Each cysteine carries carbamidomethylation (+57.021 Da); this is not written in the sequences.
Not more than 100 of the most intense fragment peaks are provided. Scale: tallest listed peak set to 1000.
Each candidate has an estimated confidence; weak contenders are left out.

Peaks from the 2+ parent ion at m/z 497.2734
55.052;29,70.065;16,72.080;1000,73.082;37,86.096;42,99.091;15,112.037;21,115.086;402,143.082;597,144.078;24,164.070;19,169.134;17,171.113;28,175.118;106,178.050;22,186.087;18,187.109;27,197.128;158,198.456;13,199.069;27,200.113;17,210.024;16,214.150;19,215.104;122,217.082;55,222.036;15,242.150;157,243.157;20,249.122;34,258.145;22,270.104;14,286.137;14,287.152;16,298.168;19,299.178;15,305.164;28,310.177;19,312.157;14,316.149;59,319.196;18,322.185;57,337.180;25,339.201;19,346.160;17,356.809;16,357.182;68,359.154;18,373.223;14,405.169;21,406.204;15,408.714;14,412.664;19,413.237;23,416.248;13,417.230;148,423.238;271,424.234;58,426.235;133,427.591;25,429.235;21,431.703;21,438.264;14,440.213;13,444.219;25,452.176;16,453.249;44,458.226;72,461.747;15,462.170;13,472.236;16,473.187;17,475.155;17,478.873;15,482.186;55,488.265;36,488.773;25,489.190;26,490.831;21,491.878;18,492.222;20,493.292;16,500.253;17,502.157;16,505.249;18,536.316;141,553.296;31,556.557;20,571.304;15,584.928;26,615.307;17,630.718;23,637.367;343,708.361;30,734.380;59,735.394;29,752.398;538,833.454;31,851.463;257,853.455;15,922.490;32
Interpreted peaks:
ion	m/z
y1	175.118
y2	322.185
y3	423.238
y4	536.316
y5	637.367
y6	752.398
y7	851.463
y7(2+)	426.235
y8	922.490
y8(2+)	461.747
b2	143.082
b3	242.150
b4	357.182
b5	458.226
b6	571.304
y2-17	305.164
y3-17	406.204
y5-18(2+)	310.177
y6-18	734.380
y7-18	833.454
y7-18(2+)	417.230
y8-17(2+)	453.249
b5-18	440.213
b6-18	553.296
a2	115.086
precursor-18(2+)	488.265
internal AV	171.113
internal VD-28	187.109
internal VD	215.104
internal DT	217.082
internal TF	249.122
internal VDT	316.149
internal VDTL	429.235
imm. V	72.080
imm. L/I	86.096
imm. V isotope	73.082
Interpretation: AAVDTLTFR
Match confidence: firm, 99%
Other candidates: nothing close
PTMs: none
Molecular formula: C44H72N12O14
Species: Haloferax mediterranei
Neutral mass: 992.532 Da

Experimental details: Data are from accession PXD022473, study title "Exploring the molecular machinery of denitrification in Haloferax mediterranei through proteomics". The material is from Haloferax mediterranei ATCC 33500. Experimental condition: strain: R-4 (ATCC 33500); material: membrane fraction (detergent micelles); genotype: wild type; treatment: anaerobic with 50 mM nitrate (denitrifying); time: 6 days anaerobic incubation; medium: 20% salt water with 0.5% yeast extract; extract: Triton X-100 solubilised membrane proteins; method: reversed-phase peptide LC, positive ESI QTOF, Auto MS/MS. The enzyme used for digestion was trypsin. Fragmentation used: CID.